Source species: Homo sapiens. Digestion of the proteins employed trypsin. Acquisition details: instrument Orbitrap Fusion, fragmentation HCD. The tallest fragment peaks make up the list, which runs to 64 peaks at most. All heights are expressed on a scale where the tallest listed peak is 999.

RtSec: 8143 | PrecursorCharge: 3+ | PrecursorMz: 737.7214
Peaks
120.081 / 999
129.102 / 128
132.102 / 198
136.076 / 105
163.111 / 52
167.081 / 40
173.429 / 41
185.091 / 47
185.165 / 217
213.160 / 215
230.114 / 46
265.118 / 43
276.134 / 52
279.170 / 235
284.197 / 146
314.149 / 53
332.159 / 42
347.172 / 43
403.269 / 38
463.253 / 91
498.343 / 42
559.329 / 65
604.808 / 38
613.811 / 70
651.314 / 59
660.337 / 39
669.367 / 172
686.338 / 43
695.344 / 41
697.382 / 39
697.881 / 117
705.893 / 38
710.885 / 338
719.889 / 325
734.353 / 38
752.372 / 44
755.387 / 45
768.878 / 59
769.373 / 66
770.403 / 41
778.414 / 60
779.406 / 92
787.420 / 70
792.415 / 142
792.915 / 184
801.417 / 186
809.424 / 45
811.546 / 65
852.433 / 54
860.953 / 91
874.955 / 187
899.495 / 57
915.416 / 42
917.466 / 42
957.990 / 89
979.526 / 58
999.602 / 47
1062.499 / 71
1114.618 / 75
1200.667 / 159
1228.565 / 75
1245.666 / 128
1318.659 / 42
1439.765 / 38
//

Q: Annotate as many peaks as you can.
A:
- imm. F, 120.08
- b(14)-H2O 2+, 710.89
- b(14) 2+, 719.89
- y(2), 279.17
- a(2), 185.17
- b(2), 213.16
- y(1), 132.10
- b(16) 2+, 874.96
- b(15) 2+, 801.42
- b(15)-NH3 2+, 792.92
- b(13) 2+, 669.37
- b(12), 1200.67
- b(3), 284.20
- b(15)-H2O 2+, 792.42
- imm. Y, 136.08
- y(4), 463.25
- b(18)-H2O 2+, 957.99
- b(6), 559.33
- int PDSTLH, 651.31
- b(9), 899.50
- int FPS-H2O, 314.15
- int AFG, 276.13
- int PS, 185.09
- y(6)-H2O, 755.39
- int TY, 265.12
- int AFGA, 347.17
- int FPS, 332.16
- int PS-H2O, 167.08

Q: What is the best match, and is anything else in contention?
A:
  VLAFGAKPDSTLHTYFPSFL (prob. 0.99)

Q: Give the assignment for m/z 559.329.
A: The signal at m/z 559.329 corresponds to b(6), namely the first 6 residues (VLAFGA), charge 1+.

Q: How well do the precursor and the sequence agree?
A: The calculated m/z comes out at 737.7210, for an error of +0.5 ppm.

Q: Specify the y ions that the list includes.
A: y1, y2 and y4.